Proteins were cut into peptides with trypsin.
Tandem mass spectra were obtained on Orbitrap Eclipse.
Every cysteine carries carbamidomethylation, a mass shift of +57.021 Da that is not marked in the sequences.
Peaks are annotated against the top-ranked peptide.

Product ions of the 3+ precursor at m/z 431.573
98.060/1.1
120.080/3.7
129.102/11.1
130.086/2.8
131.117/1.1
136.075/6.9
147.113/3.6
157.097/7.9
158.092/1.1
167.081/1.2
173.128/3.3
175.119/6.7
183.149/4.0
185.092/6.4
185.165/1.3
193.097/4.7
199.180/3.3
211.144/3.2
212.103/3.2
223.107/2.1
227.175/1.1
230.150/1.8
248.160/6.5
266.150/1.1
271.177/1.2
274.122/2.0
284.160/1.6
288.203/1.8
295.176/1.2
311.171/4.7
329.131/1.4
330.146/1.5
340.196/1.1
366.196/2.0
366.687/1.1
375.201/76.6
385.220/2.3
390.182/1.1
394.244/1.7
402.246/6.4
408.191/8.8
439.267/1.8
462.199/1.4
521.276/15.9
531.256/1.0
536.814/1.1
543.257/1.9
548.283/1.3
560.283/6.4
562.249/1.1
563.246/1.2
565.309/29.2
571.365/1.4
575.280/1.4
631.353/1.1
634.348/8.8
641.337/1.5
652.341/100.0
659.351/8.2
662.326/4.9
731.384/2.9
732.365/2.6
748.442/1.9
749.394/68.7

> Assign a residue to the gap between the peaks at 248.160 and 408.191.
The spacing comes out at 160.031. That corresponds to cysteine (C) with carbamidomethylation, residue mass 160.031.

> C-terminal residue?
Lysine, written K.

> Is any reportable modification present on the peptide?
The answer is no.

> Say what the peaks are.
{"y4": 521.276, "y1-H2O": 129.102, "y3": 408.191, "b6": 659.351, "Imm-Y": 136.075, "y2": 248.160, "b5": 560.283, "a2": 193.097, "y1": 147.113, "y1-NH3": 130.086, "b5-NH3": 543.257, "y2-H2O": 230.150, "b6-H2O": 641.337, "y9++": 536.814, "a6": 631.353, "y3-H2O": 390.182}

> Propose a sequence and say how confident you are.
#1 GYKPNVILCTK 0.99
Likely co-fragmented peptide: IPSYNLR, charge 2, m/z 431.74; its peaks: y1 175.119, b2 211.144, y2 288.203, y3 402.246, y4 565.309, b5 575.280, y5 652.341, y6 749.394